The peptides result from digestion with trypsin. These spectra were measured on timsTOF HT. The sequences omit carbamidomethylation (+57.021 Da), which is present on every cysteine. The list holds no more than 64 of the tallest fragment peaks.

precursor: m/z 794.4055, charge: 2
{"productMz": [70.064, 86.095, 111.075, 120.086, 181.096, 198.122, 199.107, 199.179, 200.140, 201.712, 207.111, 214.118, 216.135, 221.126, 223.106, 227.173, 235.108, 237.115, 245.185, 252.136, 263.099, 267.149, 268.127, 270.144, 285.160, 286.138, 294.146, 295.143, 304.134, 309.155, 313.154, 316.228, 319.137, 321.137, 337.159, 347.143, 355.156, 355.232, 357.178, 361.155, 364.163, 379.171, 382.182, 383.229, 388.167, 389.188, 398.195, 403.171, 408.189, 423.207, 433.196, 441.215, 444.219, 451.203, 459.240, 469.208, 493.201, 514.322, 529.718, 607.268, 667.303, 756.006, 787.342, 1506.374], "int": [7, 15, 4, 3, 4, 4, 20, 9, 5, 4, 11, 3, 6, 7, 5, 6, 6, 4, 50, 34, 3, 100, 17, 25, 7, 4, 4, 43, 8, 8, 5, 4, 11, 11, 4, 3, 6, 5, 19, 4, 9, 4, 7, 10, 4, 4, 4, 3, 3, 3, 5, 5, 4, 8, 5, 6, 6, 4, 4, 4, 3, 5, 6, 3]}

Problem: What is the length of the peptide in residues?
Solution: 15 amino acid residues.

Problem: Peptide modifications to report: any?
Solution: No modification to report.

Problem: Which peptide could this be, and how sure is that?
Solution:
  FFSSFGNLSSPTAIL | 0.99

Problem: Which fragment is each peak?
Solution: 245.185 (y2), 316.228 (y3), 514.322 (y5), 295.143 (b2), 382.182 (b3), 469.208 (b4), 787.342 (b7), 364.163 (b3-H2O), 451.203 (b4-H2O), 267.149 (a2), 441.215 (a4), 181.096 (int(PT-H2O)), 199.107 (int(PT)), 207.111 (int(FS-CO)), 235.108 (int(FS)), 252.136 (int(PTA-H2O)), 270.144 (int(PTA)), 286.138 (int(SPT)), 319.137 (int(FGN)), 357.178 (int(SPTA)), 383.229 (int(PTAI)), 70.064 (imm. P), 86.095 (imm. L/I)